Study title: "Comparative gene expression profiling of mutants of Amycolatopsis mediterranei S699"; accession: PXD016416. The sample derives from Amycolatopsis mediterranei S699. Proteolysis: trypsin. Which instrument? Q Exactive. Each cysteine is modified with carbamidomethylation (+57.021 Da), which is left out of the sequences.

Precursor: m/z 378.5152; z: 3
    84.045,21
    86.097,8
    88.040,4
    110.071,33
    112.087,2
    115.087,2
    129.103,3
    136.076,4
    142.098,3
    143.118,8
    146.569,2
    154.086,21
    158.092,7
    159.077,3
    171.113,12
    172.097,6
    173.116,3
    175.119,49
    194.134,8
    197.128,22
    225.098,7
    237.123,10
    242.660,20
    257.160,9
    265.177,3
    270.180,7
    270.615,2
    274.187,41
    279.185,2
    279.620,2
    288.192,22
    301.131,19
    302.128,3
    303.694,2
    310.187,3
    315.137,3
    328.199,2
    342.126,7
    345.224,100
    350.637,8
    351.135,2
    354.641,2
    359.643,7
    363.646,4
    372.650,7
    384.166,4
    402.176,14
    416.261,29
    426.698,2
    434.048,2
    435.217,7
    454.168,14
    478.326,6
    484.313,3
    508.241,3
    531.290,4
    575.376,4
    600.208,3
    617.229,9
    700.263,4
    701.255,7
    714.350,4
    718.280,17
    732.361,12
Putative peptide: TYHSNDAAVR, probability 99%
Mods: none
Molecular formula: C47H72N16O17
Monoisotopic mass: 1132.5261 Da
Intensity explained: 67%
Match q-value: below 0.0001
Taxon: Amycolatopsis mediterranei
Precursor neutral mass: 1132.524 Da
Peak labels: Imm-D at 88.040 | Imm-H at 110.071 | Imm-R-17 at 112.087 | Imm-Y at 136.076 | int AV-28 at 143.118 | y1-17 at 158.092 | int AV at 171.113 | y3(2+) at 173.116 | y1 at 175.119 | int HS at 225.098 | a2 at 237.123 | y2-17 at 257.160 | y2 at 274.187 | int YH at 301.131 | b5(2+) at 302.128 | y3-17 at 328.199 | y3 at 345.224 | b6-18(2+) at 350.637 | b6(2+) at 359.643 | b3-18 at 384.166 | b3 at 402.176 | y4 at 416.261 | y8-17(2+) at 426.698 | y8(2+) at 435.217 | int HSND at 454.168 | y5 at 531.290 | b6-18 at 700.263 | b6-17 at 701.255 | y7-18 at 714.350 | b6 at 718.280 | y7 at 732.361